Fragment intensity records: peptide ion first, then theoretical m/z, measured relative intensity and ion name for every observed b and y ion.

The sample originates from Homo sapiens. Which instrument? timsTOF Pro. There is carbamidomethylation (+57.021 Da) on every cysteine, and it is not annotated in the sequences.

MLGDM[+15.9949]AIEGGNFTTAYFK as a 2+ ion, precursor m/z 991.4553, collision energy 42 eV
Ion at 294.181, int. 510 y2 / Ion at 417.180, int. 278 b4 /
Ion at 457.245, int. 767 y3 / Ion at 528.282, int. 454 y4 /
Ion at 564.216, int. 611 b5 / Ion at 629.329, int. 313 y5 /
Ion at 635.253, int. 469 b6 / Ion at 730.377, int. 237 y6 /
Ion at 748.337, int. 797 b7 / Ion at 877.379, int. 333 b8 /
Ion at 877.445, int. 519 y7 / Ion at 934.401, int. 161 b9 /
Ion at 991.422, int. 131 b10 / Ion at 991.488, int. 540 y8 /
Ion at 1048.510, int. 999 y9 / Ion at 1105.531, int. 338 y10 /
Ion at 1234.574, int. 353 y11 / Ion at 1347.658, int. 202 y12 /
Ion at 1525.666, int. 101 b15

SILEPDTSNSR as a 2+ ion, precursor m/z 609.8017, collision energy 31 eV
Ion at 314.207, int. 270 b3 / Ion at 443.250, int. 383 b4 /
Ion at 463.226, int. 270 y4 / Ion at 564.274, int. 318 y5 /
Ion at 655.330, int. 201 b6 / Ion at 679.301, int. 189 y6 /
Ion at 776.353, int. 999 y7 / Ion at 905.396, int. 278 y8 /
Ion at 1018.480, int. 218 y9

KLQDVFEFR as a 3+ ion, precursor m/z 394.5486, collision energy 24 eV
Ion at 242.186, int. 578 b2 / Ion at 322.187, int. 652 y2 /
Ion at 370.245, int. 743 b3 / Ion at 451.230, int. 726 y3 /
Ion at 485.272, int. 999 b4 / Ion at 584.340, int. 438 b5 /
Ion at 598.298, int. 949 y4 / Ion at 697.367, int. 264 y5 /
Ion at 731.409, int. 74 b6

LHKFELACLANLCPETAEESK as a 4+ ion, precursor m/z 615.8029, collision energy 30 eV
Ion at 234.145, int. 223 y2 / Ion at 251.150, int. 244 b2 /
Ion at 282.137, int. 453 y5(2+) / Ion at 363.187, int. 166 y3 /
Ion at 384.724, int. 340 b6(2+) / Ion at 420.242, int. 535 b7(2+) /
Ion at 445.709, int. 287 y8(2+) / Ion at 492.230, int. 312 y4 /
Ion at 500.258, int. 620 b8(2+) / Ion at 526.314, int. 269 b4 /
Ion at 556.800, int. 439 b9(2+) / Ion at 563.267, int. 347 y5 /
Ion at 592.318, int. 290 b10(2+) / Ion at 649.340, int. 407 b11(2+) /
Ion at 655.356, int. 198 b5 / Ion at 664.315, int. 475 y6 /
Ion at 705.882, int. 581 b12(2+) / Ion at 768.440, int. 67 b6 /
Ion at 785.897, int. 273 b13(2+) / Ion at 793.357, int. 163 y7 /
Ion at 839.477, int. 85 b7 / Ion at 890.410, int. 999 y8 /
Ion at 999.508, int. 113 b8 / Ion at 1112.592, int. 195 b9